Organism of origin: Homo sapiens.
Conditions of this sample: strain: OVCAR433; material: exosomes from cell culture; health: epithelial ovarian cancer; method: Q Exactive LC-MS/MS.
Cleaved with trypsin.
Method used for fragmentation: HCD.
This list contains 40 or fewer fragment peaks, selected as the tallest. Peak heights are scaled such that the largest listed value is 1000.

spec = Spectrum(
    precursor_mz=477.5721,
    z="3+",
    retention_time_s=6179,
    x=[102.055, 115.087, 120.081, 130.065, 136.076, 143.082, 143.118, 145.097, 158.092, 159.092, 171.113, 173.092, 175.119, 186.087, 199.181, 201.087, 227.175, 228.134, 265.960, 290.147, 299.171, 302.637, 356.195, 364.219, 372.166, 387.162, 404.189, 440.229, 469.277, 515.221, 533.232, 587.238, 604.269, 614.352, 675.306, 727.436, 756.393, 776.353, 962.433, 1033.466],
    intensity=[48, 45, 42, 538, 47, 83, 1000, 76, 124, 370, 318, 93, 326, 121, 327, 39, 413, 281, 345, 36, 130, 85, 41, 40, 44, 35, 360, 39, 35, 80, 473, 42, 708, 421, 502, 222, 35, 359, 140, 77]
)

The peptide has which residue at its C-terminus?
R = arginine.

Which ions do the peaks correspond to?
y1+ 175.119 | y2+ 290.147 | y3+ 404.189 | y4+ 533.232 | y5+ 604.269 | y5++ 302.637 | y6+ 675.306 | y7+ 776.353 | y8+ 962.433 | y9+ 1033.466 | b2+ 171.113 | b5+ 469.277 | y1-NH3+ 158.092 | y3-NH3+ 387.162 | y4-H2O+ 515.221 | y5-NH3+ 587.238 | a2+ 143.118 | int. AA-CO 115.087 | int. AA 143.082 | int. TA-CO 145.097 | int. TA 173.092 | int. NA 186.087 | int. LI-CO 199.181 | int. AE 201.087 | int. LI 227.175 | int. IN 228.134 | int. INA 299.171 | int. NAW 372.166 | E immonium 102.055 | W immonium 159.092

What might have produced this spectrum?
GLINAWTAAENDR [0.99]